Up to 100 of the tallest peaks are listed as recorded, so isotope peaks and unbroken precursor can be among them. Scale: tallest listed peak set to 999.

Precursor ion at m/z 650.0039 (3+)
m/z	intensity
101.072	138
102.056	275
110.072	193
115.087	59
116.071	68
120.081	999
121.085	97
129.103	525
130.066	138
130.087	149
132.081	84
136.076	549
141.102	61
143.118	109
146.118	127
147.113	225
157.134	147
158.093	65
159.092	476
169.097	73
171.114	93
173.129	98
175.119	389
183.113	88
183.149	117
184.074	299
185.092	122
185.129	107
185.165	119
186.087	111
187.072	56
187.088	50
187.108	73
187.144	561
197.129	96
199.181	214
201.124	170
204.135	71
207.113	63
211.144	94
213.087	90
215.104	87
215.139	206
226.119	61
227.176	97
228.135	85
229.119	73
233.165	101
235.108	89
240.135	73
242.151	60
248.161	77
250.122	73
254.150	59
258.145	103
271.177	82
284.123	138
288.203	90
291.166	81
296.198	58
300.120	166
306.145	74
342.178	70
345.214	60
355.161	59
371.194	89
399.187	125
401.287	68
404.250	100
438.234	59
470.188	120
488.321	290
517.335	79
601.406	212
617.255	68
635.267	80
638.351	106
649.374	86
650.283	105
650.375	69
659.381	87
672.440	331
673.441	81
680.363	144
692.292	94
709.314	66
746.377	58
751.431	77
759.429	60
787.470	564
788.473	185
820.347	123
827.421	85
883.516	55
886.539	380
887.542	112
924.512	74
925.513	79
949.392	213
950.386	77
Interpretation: DPSSTFGQEIVDALSIIR
Probability: 0.99
Modified residues: none; Chemical formula: C85H138N22O30; Monoisotopic mass: 1946.9949 Da; Backbone bonds with an ion: 14 of 17; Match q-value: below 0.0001; From protein: TATA-binding protein-associated factor mot1 (crf8-1, U9W3M5)
What each peak is: 175.119 is y1 +R, 288.203 is y2 +I, 401.287 is y3 +I, 488.321 is y4 +S, 601.406 is y5 +L, 672.440 is y6 +A, 787.470 is y7 +D, 886.539 is y8 +V, 213.087 is b2 +DP, 300.120 is b3 +S, 635.267 is b6 +STF, 692.292 is b7 +G, 820.347 is b8 +Q, 949.392 is b9 +E, 158.093 is y1-NH3, 271.177 is y2-NH3, 470.188 is b5-H2O, 617.255 is b6-H2O, 185.092 is a2, 306.145 is int(TFG), 371.194 is int(QEI), 101.072 is Imm-Q, 102.056 is Imm-E, 120.081 is Imm-F, 121.085 is Imm-F isotope, 673.441 is y6 isotope, 788.473 is y7 isotope, 887.542 is y8 isotope

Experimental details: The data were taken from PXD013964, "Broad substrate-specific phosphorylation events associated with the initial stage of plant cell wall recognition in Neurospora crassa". Origin (species): Neurospora crassa. Sample details: strain: FGSC 2489; genotype: wild type; medium: Vogel's salts, pre-grown on 2% sucrose; treatment: D-galacturonic acid + L-rhamnose; dose: 1 mM each; time: 2 minute. Peptides were produced with trypsin as the protease. Note that the instrument was Q Exactive.